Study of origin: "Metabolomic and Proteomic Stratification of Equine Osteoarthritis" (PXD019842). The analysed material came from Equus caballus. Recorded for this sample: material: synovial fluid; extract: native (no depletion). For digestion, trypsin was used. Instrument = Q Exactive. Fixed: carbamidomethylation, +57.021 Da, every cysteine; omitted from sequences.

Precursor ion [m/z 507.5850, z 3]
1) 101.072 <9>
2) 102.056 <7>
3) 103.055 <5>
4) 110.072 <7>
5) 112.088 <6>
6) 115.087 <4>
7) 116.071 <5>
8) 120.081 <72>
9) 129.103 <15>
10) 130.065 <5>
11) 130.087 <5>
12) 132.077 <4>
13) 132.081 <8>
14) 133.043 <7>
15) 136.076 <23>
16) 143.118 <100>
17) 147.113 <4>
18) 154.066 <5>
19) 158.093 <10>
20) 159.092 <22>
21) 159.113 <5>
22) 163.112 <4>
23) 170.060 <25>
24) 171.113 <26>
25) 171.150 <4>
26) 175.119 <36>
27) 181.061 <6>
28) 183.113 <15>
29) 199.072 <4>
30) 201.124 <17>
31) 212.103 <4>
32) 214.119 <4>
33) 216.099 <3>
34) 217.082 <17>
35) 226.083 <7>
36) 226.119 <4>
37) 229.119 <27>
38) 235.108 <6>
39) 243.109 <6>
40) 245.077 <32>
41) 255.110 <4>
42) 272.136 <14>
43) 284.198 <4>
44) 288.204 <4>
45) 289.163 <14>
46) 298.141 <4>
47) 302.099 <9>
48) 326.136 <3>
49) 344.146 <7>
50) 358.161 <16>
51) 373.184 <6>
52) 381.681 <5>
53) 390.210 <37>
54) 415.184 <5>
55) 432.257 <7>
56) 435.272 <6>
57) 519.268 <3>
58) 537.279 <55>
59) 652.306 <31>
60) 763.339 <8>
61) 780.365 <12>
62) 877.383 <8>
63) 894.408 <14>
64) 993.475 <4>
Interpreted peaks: 101.072 -> Q immonium, 102.056 -> E immonium, 112.088 -> R-NH3 immonium, 120.081 -> F immonium, 143.118 -> a2, 158.093 -> y1-NH3, 171.113 -> b2, 175.119 -> y1, 201.124 -> internal ID-CO, 214.119 -> internal VN, 216.099 -> internal TN, 217.082 -> internal DE-CO, 229.119 -> internal ID, 243.109 -> internal NQ, 245.077 -> internal DE, 272.136 -> y2-NH3, 284.198 -> b3, 289.163 -> y2, 326.136 -> internal DEV-H2O, 344.146 -> internal DEV, 358.161 -> internal IDE, 373.184 -> y3-NH3, 381.681 -> y6-H2O^2+, 390.210 -> y3, 519.268 -> y4-H2O, 537.279 -> y4, 652.306 -> y5, 763.339 -> y6-NH3, 780.365 -> y6, 877.383 -> y7-NH3, 894.408 -> y7, 993.475 -> y8
Possible peptides:
#1 GLIDEVNQDFTNR (0.99)
Modifications: none | Formula: C64H101N19O24 | Error: +4.3 ppm | Bonds covered: 10 of 12 | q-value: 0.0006 | Observed mass: 1519.733 Da | Stretches of unproven order: G1-L2, D4-E5